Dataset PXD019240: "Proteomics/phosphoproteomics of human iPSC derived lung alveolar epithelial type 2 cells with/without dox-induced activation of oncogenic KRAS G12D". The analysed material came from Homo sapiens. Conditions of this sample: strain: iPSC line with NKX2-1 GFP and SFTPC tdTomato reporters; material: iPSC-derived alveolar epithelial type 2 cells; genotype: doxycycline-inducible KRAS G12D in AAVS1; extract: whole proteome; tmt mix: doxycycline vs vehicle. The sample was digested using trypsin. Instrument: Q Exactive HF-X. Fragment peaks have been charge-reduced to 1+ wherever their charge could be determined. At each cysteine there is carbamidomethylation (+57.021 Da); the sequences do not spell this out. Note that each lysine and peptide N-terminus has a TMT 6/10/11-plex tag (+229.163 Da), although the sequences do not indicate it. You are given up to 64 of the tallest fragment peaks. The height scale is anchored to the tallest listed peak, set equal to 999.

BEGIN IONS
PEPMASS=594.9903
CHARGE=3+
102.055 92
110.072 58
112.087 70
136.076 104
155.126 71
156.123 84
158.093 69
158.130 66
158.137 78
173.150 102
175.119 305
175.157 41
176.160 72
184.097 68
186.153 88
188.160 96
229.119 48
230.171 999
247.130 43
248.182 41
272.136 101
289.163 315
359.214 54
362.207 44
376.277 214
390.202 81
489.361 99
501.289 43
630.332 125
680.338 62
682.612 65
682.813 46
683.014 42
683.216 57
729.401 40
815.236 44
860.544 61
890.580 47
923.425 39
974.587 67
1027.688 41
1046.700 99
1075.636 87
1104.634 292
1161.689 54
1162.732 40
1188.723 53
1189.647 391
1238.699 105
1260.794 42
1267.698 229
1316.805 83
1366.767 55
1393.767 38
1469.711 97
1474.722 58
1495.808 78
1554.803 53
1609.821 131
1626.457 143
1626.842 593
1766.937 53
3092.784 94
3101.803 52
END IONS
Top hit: CLKNEYVENR
Est. probability: 0.99
Lower-ranked matches: -
Modified residues: only the fixed ones
Chemical formula: C71[13C]8H129N19[15N]2O23S
Calculated mass: 1781.9500 Da
Error: -0.5 ppm
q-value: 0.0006
Source protein: COX assembly mitochondrial protein 2 homolog (CMC2, Q9NRP2)
Protein's organism: Homo sapiens
Order not shown by the fragments: L2-K3, Y6-E8
Peaks accounted for:
102.06	E immonium
112.09	R-NH3 immonium
136.08	Y immonium
158.09	y1-NH3
175.12	y1
230.17	cleaved tag
272.14	y2-NH3
289.16	y2
362.21	a1
390.20	b1
680.34	y5
860.54	b3
923.43	y7
974.59	b4
1393.77	y9